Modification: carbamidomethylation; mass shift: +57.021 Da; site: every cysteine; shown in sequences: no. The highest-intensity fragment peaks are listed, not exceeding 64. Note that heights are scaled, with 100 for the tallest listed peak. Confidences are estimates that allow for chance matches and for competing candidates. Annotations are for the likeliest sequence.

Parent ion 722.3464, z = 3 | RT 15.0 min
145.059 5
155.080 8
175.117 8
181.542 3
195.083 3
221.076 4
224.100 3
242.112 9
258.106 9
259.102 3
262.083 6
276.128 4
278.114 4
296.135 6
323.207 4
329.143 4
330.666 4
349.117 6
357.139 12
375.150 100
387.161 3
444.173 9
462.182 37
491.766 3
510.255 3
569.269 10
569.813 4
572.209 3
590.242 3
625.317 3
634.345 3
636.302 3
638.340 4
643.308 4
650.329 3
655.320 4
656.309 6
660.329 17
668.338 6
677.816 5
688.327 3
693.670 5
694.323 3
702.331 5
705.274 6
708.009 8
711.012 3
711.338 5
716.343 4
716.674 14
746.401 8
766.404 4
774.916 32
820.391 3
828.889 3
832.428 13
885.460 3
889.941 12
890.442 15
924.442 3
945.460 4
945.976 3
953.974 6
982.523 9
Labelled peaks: 175.117 [y_1], 660.329 [y_6], 330.666 [y_6++], 885.460 [y_8], 982.523 [y_9], 491.766 [y_9++], 569.813 [y_10++], 746.401 [y_13++], 774.916 [y_14++], 832.428 [y_15++], 889.941 [y_16++], 953.974 [y_17++], 145.059 [b_2], 259.102 [b_3], 387.161 [b_4], 643.308 [y_6-NH3], 766.404 [y_14-NH3++], 945.460 [y_17-NH3++], 716.343 [p-H2O+++], 716.674 [p-NH3+++], 323.207 [int. PPK], 890.442 [y_16++ isotope]
Likeliest peptide: SGNQDDGPQQRPPKPGGHHR, probability 99%
Modifications: none; Precursor error: -4.5 ppm; Cleavages seen: 11 of 19; From protein: Proline-rich protein 4 (PRR4, Q16378); Species: Homo sapiens; Measured neutral mass: 2164.017 Da

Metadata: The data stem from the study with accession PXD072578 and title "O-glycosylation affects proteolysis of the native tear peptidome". Sample source (organism): Homo sapiens. Sample details: material: tear fluid; extract: endogenous peptides (10 kDa filtrate). No protease digestion was performed before the peptides were measured. Precursors were fragmented using HCD; instrument: Orbitrap Eclipse.